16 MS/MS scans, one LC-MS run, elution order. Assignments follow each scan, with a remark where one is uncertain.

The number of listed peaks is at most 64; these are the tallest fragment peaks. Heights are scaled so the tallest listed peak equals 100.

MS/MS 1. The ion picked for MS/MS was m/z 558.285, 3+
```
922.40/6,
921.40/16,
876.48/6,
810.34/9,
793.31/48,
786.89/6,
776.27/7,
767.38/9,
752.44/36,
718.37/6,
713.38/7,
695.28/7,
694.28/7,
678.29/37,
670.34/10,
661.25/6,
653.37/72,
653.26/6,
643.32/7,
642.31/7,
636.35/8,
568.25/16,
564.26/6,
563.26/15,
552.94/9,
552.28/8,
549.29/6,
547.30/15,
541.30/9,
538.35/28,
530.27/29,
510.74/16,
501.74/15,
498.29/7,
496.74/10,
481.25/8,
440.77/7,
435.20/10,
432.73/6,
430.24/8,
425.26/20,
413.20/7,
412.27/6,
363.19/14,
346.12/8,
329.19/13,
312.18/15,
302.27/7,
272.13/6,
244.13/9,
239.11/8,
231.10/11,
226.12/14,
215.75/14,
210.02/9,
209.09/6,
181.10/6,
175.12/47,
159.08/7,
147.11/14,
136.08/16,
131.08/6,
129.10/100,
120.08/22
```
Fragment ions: 175.12 is y1+ +R, 312.18 is y2+ +H, 425.26 is y3+ +I, 538.35 is y4+ +I, 653.37 is y5+ +D, 752.44 is y6+ +V, 440.77 is y7++ +K, 498.29 is y8++ +D, 272.13 is b2+ +RD, 435.20 is b3+ +Y, 563.26 is b4+ +Q, 678.29 is b5+ +D, 793.31 is b6+ +D, 921.40 is b7+ +K, 510.74 is b8++ +V, 568.25 is b9++ +D, 636.35 is y5-NH3+, 661.25 is b5-NH3+, 776.27 is b6-NH3+, 501.74 is b8-H2O++, 552.28 is prec-H2O+++, 244.13 is internal DK, 136.08 is imm. Y
Peptide: RDYQDDKVDIIHR
Assignment confidence: 0.99
Molecular formula: C71H113N23O24
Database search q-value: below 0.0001
Order not shown by the fragments: R1-D2

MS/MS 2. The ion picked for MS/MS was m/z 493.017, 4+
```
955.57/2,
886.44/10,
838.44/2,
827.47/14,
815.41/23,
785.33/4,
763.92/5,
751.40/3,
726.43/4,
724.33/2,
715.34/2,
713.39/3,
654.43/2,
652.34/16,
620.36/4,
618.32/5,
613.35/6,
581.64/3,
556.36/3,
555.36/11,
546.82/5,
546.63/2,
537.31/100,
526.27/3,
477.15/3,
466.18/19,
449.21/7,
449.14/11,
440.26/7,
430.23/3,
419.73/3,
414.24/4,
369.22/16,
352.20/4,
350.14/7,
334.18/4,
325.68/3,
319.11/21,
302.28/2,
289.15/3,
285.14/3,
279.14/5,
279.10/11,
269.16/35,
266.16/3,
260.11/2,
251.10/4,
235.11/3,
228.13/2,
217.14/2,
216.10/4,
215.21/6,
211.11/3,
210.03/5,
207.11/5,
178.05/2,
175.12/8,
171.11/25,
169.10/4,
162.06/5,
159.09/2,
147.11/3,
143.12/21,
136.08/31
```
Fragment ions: 175.12 is y1+ +R, 827.47 is y7+, 414.24 is y7++, 955.57 is y8+ +K, 546.82 is y9++ +H, 620.36 is y10++ +F, 713.39 is y11++ +W, 763.92 is y12++ +T, 228.13 is b2+ +VQ, 211.11 is b2-NH3+, 526.27 is b5-H2O+, 159.09 is imm. W
Peptide: VQSQTWFHKPENALKR
Assignment confidence: 0.90
Molecular formula: C89H137N27O24
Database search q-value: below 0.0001
Order not shown by the fragments: V1-Q2, S3-Q4, P10-K15

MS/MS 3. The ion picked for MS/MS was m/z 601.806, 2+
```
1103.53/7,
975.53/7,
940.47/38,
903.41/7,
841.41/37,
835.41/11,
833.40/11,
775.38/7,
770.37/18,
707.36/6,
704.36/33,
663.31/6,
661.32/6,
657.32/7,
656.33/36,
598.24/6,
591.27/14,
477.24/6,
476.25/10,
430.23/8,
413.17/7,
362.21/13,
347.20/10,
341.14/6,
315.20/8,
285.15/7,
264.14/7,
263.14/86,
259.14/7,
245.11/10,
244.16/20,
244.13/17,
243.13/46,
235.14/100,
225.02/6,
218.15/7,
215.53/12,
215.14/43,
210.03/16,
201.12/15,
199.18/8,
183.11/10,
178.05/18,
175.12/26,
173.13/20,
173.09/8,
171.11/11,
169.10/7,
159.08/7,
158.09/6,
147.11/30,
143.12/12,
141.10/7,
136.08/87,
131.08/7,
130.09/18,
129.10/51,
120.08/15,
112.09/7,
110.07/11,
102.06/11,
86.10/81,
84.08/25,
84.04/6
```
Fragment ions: 147.11 is y1+ +K, 244.16 is y2+ +P, 315.20 is y3+ +A, 430.23 is y4+ +D, 656.33 is y6+ +PE, 770.37 is y7+ +N, 841.41 is y8+ +A, 940.47 is y9+ +V, 1103.53 is y10+ +Y, 263.14 is b2+ +VY, 362.21 is b3+ +V, 129.10 is y1-H2O+, 130.09 is y1-NH3+, 235.14 is a2+, 141.10 is internal AP-CO, 143.12 is internal VA-CO, 169.10 is internal AP, 171.11 is internal VA, 341.14 is internal NPE, 413.17 is internal PEDA, 84.04 is imm. E-H2O, 84.08 is imm. K-NH3, 102.06 is imm. E, 136.08 is imm. Y
Peptide: VYVANPEDAPK
Assignment confidence: 0.99
Molecular formula: C54H83N13O18
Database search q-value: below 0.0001
Order not shown by the fragments: P6-E7

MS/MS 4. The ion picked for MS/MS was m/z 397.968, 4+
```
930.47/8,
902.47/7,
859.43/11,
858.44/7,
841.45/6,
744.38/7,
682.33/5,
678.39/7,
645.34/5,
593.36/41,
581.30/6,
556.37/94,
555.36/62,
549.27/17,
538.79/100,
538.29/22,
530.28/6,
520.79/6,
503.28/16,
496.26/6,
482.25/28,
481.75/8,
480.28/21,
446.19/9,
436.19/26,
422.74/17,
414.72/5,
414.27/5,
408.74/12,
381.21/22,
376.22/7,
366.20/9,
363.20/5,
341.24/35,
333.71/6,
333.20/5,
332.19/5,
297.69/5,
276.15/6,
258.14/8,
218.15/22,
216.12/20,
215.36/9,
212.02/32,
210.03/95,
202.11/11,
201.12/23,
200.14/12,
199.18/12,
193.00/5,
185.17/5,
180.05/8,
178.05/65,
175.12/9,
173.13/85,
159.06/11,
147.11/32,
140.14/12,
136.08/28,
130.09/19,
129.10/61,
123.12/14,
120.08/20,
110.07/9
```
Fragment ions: 147.11 is y1+ +K, 276.15 is y2+ +E, 436.19 is y3+ +C[+57.0215], 549.27 is y4+ +I, 200.14 is b2+ +AK, 363.20 is b3+ +Y, 366.20 is b6++ +PDR, 422.74 is b7++ +I, 520.79 is b9++ +PV, 129.10 is y1-H2O+, 130.09 is y1-NH3+, 258.14 is y2-H2O+, 841.45 is y7-NH3+, 136.08 is imm. Y
Peptide: AKYPDRIPVIC[+57.0215]EK
Assignment confidence: 0.90
Molecular formula: C71H117N19O20S
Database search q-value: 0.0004
Order not shown by the fragments: A1-K2, P4-R6, P8-V9

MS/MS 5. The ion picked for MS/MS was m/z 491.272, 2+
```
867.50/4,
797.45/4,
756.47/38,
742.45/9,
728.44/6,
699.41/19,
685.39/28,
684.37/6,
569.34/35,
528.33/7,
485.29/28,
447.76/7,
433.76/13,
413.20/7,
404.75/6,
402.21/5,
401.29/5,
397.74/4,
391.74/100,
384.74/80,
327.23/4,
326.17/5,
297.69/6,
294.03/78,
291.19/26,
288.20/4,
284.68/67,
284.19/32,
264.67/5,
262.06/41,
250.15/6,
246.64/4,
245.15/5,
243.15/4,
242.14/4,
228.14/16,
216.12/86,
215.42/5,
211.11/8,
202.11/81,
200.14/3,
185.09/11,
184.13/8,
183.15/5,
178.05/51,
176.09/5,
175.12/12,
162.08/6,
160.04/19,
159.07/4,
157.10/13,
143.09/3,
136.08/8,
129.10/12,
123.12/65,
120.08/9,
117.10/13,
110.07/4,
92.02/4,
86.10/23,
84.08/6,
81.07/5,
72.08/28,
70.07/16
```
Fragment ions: 175.12 is y1+ +R, 288.20 is y2+ +L, 569.34 is y5+ +PSP, 684.37 is y6+ +D, 797.45 is y7+ +L, 447.76 is y8++ +P, 185.09 is b2+ +SP, 413.20 is b4+ +LD, 228.14 is y4-NH3++, 157.10 is a2+, 70.07 is imm. P, 86.10 is imm. L/I
Peptide: SPLDPSPLR
Assignment confidence: 0.90
Molecular formula: C43H72N12O14
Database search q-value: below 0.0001
Order not shown by the fragments: P5-P7

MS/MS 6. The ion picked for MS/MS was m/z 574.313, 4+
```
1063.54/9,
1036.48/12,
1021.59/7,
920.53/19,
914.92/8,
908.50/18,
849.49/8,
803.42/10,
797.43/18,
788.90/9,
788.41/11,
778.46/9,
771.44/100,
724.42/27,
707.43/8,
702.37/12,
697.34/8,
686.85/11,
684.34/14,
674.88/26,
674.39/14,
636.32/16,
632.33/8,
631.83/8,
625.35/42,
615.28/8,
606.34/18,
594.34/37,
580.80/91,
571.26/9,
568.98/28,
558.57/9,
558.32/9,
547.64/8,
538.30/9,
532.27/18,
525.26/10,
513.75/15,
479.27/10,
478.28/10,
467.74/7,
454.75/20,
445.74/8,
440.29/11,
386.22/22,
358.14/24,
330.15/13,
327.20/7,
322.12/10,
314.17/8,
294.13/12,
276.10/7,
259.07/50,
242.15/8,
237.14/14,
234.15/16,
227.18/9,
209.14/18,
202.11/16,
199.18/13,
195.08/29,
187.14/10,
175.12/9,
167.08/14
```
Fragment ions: 175.12 is y1+ +R, 202.11 is y4++ +NGG, 631.83 is y11++, 788.41 is y14++ +EAL, 237.14 is b2+ +HV, 478.28 is b4+ +LQ, 606.34 is b5+ +Q, 615.28 is y6-CH4SO+, 209.14 is a2+, 558.32 is prec-CH4SO++++, 558.57 is prec-CH4SO++++ isotope, 632.33 is y11++ isotope
Peptide: HVLQQLEALKVVEKM[+15.9949]ENGGR
Assignment confidence: 0.90
Molecular formula: C98H168N30O31S
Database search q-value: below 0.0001
Order not shown by the fragments: H1-V2, L3-Q4, E7-L9, K10-E16, N17-G19
Looks chimeric with: QM[+15.9949]VVDIIHPGVANVSK (3+, m/z 574.98): 234.15 is y2+, 276.10 is b2+, 674.39 is y7+, 771.44 is y8+, 908.50 is y9+, 1021.59 is y10+

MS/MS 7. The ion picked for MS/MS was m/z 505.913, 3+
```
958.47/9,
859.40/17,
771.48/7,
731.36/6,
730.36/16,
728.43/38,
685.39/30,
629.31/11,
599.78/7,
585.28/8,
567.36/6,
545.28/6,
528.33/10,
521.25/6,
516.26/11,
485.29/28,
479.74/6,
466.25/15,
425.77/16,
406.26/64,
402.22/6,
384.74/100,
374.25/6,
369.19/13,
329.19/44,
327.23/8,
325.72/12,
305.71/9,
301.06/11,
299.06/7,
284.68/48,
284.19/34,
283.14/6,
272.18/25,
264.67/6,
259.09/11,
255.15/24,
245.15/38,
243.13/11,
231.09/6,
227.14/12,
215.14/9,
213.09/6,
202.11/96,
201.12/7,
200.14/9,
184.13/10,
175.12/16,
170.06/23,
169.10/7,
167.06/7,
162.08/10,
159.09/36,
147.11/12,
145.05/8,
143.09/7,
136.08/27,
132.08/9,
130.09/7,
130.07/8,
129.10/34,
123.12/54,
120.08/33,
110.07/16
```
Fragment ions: 175.12 is y1+ +R, 329.19 is y3+ +PG, 466.25 is y4+ +H, 629.31 is y5+ +Y, 730.36 is y6+ +T, 859.40 is y7+ +E, 958.47 is y8+ +V, 479.74 is y8++, 599.78 is y10-H2O++, 272.18 is a2+, 110.07 is imm. H, 136.08 is imm. Y, 159.09 is imm. W
Peptide: WLEEVETYHPGR
Assignment confidence: 0.99
Molecular formula: C69H98N18O21
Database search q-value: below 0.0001
Order not shown by the fragments: W1-E4, P10-G11

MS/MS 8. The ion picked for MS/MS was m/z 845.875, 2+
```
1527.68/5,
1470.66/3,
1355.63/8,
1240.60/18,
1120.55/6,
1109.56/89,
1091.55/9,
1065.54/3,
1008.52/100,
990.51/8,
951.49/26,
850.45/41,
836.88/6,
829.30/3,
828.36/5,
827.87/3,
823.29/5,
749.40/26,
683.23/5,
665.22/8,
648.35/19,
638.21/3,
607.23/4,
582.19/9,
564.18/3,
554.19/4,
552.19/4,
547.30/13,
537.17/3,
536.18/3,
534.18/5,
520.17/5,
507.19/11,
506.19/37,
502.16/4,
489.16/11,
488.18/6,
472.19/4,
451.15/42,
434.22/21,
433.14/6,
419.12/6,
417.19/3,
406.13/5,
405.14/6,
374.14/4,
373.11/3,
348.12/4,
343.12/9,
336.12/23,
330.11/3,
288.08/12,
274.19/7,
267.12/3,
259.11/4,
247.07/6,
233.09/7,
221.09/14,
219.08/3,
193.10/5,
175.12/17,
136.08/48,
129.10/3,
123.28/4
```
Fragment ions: 175.12 is y1+ +R, 274.19 is y2+ +V, 434.22 is y3+ +C[+57.0215], 547.30 is y4+ +L, 648.35 is y5+ +T, 749.40 is y6+ +T, 850.45 is y7+ +T, 951.49 is y8+ +T, 1008.52 is y9+ +G, 1109.56 is y10+ +T, 1240.60 is y11+ +M, 1355.63 is y12+ +D, 1470.66 is y13+ +D, 1527.68 is y14+ +G, 221.09 is b2+ +YG, 336.12 is b3+ +D, 451.15 is b4+ +D, 582.19 is b5+ +M, 683.23 is b6+ +T, 417.19 is y3-NH3+, 990.51 is y9-H2O+, 1091.55 is y10-H2O+, 433.14 is b4-H2O+, 564.18 is b5-H2O+, 665.22 is b6-H2O+, 823.29 is b8-H2O+, 193.10 is a2+, 554.19 is a5+, 836.88 is prec-H2O++, 219.08 is internal DM-CO, 233.09 is internal MT, 247.07 is internal DM, 288.08 is internal GDD, 330.11 is internal DMT-H2O, 348.12 is internal DMT, 419.12 is internal GDDM, 136.08 is imm. Y
Peptide: YGDDMTGTTTTLC[+57.0215]VR
Assignment confidence: 0.99
Molecular formula: C68H111N19O27S2
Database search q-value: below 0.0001
Order not shown by the fragments: none

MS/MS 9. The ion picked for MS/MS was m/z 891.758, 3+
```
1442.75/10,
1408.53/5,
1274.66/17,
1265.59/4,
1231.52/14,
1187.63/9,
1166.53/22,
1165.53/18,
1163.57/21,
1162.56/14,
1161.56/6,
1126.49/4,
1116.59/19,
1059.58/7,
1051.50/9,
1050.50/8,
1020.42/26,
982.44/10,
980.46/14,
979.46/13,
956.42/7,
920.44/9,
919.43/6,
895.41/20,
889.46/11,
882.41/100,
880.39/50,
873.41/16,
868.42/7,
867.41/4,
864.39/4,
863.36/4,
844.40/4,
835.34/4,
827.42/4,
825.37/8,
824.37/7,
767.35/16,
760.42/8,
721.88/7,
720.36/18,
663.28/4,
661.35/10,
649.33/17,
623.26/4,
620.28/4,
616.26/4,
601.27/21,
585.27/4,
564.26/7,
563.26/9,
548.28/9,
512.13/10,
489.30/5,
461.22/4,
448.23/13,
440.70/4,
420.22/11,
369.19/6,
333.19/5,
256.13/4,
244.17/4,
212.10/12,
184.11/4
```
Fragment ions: 489.30 is y4+, 661.35 is y6+ +GD, 760.42 is y7+ +V, 889.46 is y8+ +E, 1059.58 is y10+ +GI, 1116.59 is y11+ +G, 1187.63 is y12+ +A, 1274.66 is y13+ +S, 1442.75 is y15+ +PA, 721.88 is y15++, 827.42 is y17++ +PN, 623.26 is b5+, 835.34 is b7+ +PD, 1020.42 is b9+ +GQ, 1231.52 is b11+ +PN, 616.26 is b11++, 956.42 is b9-CH4SO+, 256.13 is internal PAS
Peptide: GFRDM[+15.9949]PDGQPNPASAGGIEVGDTLQK
Assignment confidence: 0.90
Molecular formula: C112H177N33O41S
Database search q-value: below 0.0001
Order not shown by the fragments: G1-M5, P6-D7, G8-Q9, P10-N11, P12-A13, G17-I18, G21-D22, T23-K26

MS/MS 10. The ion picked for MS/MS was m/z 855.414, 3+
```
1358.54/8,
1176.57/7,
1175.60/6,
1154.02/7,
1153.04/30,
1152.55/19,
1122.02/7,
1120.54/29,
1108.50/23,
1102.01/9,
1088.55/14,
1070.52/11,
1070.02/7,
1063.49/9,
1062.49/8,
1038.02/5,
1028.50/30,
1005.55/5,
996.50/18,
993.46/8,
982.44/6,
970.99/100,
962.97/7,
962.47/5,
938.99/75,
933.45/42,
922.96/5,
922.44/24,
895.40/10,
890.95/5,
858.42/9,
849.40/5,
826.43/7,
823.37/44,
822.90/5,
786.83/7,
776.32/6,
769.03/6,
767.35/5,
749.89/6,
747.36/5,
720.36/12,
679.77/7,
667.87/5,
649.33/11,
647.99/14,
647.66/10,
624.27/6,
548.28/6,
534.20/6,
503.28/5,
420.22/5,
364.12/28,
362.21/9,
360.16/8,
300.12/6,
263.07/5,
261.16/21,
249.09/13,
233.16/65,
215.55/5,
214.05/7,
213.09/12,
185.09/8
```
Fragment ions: 1005.55 is y8+, 503.28 is y8++, 667.87 is y11++ +TID, 822.90 is y13++ +M[+15.9949]Y, 858.42 is y14++ +A, 922.44 is y15++ +Q, 970.99 is y16++ +P, 1028.50 is y17++ +D, 1102.01 is y18++ +M[+15.9949], 1152.55 is y19++ +T, 261.16 is b2+ +FI, 362.21 is b3+ +T, 624.27 is b5+ +M[+15.9949]D, 826.43 is y14-CH4SO++, 938.99 is y16-CH4SO++, 962.47 is y16-NH3++, 996.50 is y17-CH4SO++, 1070.02 is y18-CH4SO++, 1120.54 is y19-CH4SO++, 233.16 is a2+, 849.40 is prec-H2O+++, 364.12 is internal TM[+15.9949]D, 962.97 is y16-NH3++ isotope, 1070.52 is y18-CH4SO++ isotope, 1153.04 is y19++ isotope
Peptide: FITM[+15.9949]DPQAM[+15.9949]YTIDRINNGLYR
Assignment confidence: 0.90
Molecular formula: C112H174N30O35S2
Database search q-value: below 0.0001
Order not shown by the fragments: F1-I2, M9-Y10, T11-D13, R14-R21

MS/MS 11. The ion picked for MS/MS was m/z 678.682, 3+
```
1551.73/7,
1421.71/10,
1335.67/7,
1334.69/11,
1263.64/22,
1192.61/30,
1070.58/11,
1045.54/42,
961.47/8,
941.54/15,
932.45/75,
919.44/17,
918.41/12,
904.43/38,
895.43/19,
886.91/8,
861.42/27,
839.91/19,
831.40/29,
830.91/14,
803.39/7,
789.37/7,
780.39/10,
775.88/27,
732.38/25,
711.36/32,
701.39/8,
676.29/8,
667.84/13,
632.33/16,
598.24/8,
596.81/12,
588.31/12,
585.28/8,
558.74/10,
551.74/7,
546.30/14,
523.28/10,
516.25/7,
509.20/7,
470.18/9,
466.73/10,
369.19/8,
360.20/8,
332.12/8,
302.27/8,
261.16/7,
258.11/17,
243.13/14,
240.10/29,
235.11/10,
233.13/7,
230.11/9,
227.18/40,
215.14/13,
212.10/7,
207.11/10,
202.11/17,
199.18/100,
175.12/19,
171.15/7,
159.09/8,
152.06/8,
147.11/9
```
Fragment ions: 175.12 is y1+ +R, 546.30 is y4+ +NKE, 732.38 is y5+ +W, 861.42 is y6+ +E, 932.45 is y7+ +A, 466.73 is y7++, 1045.54 is y8+ +I, 523.28 is y8++, 1192.61 is y9+ +F, 596.81 is y9++, 1263.64 is y10+ +A, 632.33 is y10++, 1334.69 is y11+ +A, 667.84 is y11++, 1421.71 is y12+ +S, 711.36 is y12++, 775.88 is y13++ +E, 839.91 is y14++ +Q, 904.43 is y15++ +E, 227.18 is b2+ +LL, 830.91 is y14-H2O++, 831.40 is y14-NH3++, 895.43 is y15-H2O++, 199.18 is a2+, 212.10 is internal SAA-H2O, 215.14 is internal LE-CO, 230.11 is internal SAA, 240.10 is internal EQ-H2O, 243.13 is internal LE, 258.11 is internal EQ, 261.16 is internal FI, 159.09 is imm. W
Peptide: LLEQESAAFIAEWNKER
Assignment confidence: 0.99
Molecular formula: C91H140N24O29
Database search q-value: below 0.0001
Order not shown by the fragments: N14-E16

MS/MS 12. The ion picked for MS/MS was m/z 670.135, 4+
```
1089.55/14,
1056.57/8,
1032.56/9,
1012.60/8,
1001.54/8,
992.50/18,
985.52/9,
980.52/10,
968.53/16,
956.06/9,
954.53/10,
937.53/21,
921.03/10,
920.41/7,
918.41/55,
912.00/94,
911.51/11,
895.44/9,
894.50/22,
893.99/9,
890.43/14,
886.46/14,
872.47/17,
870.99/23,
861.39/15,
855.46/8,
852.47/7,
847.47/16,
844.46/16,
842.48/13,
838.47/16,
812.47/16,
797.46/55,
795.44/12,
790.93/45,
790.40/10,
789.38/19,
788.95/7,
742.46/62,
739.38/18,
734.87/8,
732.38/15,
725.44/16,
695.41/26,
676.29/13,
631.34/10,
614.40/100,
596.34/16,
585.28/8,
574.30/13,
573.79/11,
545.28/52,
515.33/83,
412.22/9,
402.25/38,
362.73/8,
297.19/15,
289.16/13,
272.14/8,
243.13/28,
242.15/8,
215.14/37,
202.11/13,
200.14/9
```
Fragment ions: 289.16 is y2+ +NR, 402.25 is y3+ +I, 515.33 is y4+ +L, 614.40 is y5+ +V, 742.46 is y6+ +Q, 797.46 is y15++, 870.99 is y16++ +F, 956.06 is y18++ +AV, 1012.60 is y19++ +L, 812.47 is y23+++, 243.13 is b2+ +LE, 838.47 is b8+, 937.53 is b9+ +V, 912.00 is b18++, 968.53 is b19++ +I, 1032.56 is b20++ +Q, 272.14 is y2-NH3+, 725.44 is y6-NH3+, 788.95 is b15-H2O++, 215.14 is a2+, 200.14 is internal AK, 242.15 is internal IQ, 297.19 is internal PAK, 412.22 is internal PAKD, 596.34 is internal PAKDLA
Peptide: LEPAKDLAVFPVRASGGNIQVLINR
Assignment confidence: 0.99
Molecular formula: C120H201N35O34
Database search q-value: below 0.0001
Order not shown by the fragments: L1-E2, P3-D6, P11-N18, N24-R25

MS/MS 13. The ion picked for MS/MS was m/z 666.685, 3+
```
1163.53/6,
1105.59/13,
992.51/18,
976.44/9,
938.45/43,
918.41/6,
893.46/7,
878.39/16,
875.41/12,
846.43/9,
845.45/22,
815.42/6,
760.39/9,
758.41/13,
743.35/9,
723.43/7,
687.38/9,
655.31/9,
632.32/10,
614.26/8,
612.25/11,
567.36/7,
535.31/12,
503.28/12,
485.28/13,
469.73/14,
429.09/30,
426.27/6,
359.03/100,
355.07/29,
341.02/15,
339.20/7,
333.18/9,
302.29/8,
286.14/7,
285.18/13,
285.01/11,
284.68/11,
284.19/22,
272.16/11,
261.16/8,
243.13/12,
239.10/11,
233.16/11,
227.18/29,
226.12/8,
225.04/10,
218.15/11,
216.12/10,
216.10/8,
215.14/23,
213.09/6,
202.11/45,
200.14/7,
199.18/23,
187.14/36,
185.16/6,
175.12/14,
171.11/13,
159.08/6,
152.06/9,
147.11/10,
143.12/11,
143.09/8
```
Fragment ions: 147.11 is y1+ +K, 218.15 is y2+ +A, 333.18 is y3+ +D, 503.28 is y5+ +GI, 632.32 is y6+ +E, 760.39 is y7+ +Q, 875.41 is y8+ +D, 976.44 is y9+ +T, 815.42 is y16++, 215.14 is b2+ +TI, 272.16 is b3+ +G, 723.43 is b8+, 200.14 is y2-H2O+, 243.13 is y5-H2O++, 743.35 is y7-NH3+, 187.14 is a2+, 226.12 is internal GPA, 286.14 is internal GLD, 339.20 is internal IGPA
Peptide: TIGPALIGLDATDQEGIDAK
Assignment confidence: 0.99
Molecular formula: C86H144N22O32
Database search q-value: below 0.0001
Order not shown by the fragments: T1-I2, A5-G8, L9-A11, G16-I17

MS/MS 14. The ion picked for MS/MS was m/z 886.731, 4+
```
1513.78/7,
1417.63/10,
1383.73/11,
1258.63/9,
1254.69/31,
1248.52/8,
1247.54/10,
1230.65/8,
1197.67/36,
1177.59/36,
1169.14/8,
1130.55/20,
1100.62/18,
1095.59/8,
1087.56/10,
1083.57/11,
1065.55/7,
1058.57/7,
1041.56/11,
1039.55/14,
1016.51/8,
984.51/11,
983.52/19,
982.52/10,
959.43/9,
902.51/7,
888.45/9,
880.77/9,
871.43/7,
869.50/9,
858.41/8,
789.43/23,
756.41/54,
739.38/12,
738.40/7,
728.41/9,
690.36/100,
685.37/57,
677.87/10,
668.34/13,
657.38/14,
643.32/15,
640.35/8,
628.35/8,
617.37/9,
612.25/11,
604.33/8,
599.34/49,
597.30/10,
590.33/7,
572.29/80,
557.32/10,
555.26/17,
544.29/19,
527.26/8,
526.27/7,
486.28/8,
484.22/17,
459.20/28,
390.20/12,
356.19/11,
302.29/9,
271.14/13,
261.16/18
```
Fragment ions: 1016.51 is y8+, 1130.55 is y9+ +N, 1258.63 is y10+ +K, 982.52 is y17++, 1095.59 is y19++ +II, 1169.14 is y20++ +F, 356.19 is b3+ +LNQ, 604.33 is b10++, 677.87 is b11++ +F
Peptide: LNQLKPVNYHFIIGSSTFLLKNEPLEEMLR
Assignment confidence: 0.60

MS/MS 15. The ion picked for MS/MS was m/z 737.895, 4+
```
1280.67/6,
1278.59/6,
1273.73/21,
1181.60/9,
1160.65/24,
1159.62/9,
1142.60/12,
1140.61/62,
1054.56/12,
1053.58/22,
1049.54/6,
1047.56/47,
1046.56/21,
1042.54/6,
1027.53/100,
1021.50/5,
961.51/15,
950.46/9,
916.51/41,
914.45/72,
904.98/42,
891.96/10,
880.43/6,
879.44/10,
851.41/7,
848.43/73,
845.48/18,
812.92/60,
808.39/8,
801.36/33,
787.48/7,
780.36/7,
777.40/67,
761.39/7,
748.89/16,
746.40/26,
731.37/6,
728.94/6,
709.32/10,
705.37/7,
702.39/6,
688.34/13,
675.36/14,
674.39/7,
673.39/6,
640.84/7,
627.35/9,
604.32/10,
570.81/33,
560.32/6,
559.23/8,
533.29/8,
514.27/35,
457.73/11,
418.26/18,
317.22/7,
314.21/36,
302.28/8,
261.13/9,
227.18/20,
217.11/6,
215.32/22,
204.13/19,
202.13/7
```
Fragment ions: 204.13 is y2+ +GK, 317.22 is y3+ +L, 418.26 is y4+ +T, 533.29 is y5+ +D, 604.32 is y6+ +A, 675.36 is y7+ +A, 746.40 is y8+ +A, 845.48 is y9+ +V, 916.51 is y10+ +A, 1053.58 is y11+ +H, 640.84 is y13++ +VQ, 705.37 is y14++ +E, 748.89 is y15++ +S, 777.40 is y16++ +G, 812.92 is y17++ +A, 848.43 is y18++ +A, 904.98 is y19++ +L, 961.51 is y20++ +I, 559.23 is b5+, 801.36 is b7+ +LE, 914.45 is b8+ +L, 457.73 is b8++, 1027.53 is b9+ +I, 514.27 is b9++, 1140.61 is b10+ +I, 570.81 is b10++, 627.35 is b11++ +L, 227.18 is internal LI
Peptide: KEEGDLELIILAAGSEVQHAVAAADTLGK
Assignment confidence: 0.99
Molecular formula: C128H214N34O45
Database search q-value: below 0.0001
Order not shown by the fragments: K1-D5, L6-E7, V17-Q18, G28-K29

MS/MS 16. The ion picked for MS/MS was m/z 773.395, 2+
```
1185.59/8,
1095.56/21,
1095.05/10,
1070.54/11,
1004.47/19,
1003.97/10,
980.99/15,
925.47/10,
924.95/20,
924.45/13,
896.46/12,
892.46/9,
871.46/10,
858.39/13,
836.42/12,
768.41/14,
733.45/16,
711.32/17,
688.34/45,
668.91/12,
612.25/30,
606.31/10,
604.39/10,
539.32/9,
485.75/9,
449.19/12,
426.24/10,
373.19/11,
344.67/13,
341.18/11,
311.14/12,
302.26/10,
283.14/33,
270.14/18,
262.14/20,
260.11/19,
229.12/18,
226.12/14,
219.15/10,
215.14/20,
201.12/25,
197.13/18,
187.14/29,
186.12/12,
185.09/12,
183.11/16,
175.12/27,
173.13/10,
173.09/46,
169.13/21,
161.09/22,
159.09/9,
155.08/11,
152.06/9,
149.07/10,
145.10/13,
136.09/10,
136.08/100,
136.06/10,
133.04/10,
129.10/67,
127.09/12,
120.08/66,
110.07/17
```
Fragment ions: 161.09 is y2+ +AA, 262.14 is y3+ +T, 226.12 is b3+ +GAP, 426.24 is b5+ +VT, 539.32 is b6+ +L, 1185.59 is b12+
Peptide: GAPVTLEEVMASVTAA
Assignment confidence: 0.90
Molecular formula: C66H112N16O24S
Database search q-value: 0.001
Order not shown by the fragments: G1-P3, V4-T5, E7-S12

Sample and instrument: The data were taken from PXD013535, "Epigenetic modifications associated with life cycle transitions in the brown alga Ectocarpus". In terms of species, the sample is from Ectocarpus siliculosus. Experimental condition: strain: Ec32; material: histones from isolated nuclei; extract: acid-extracted histones, SDS-PAGE gel band, protease digest. Peptides were produced with trypsin as the protease. Precursors were fragmented using HCD; instrument: Q Exactive HF-X.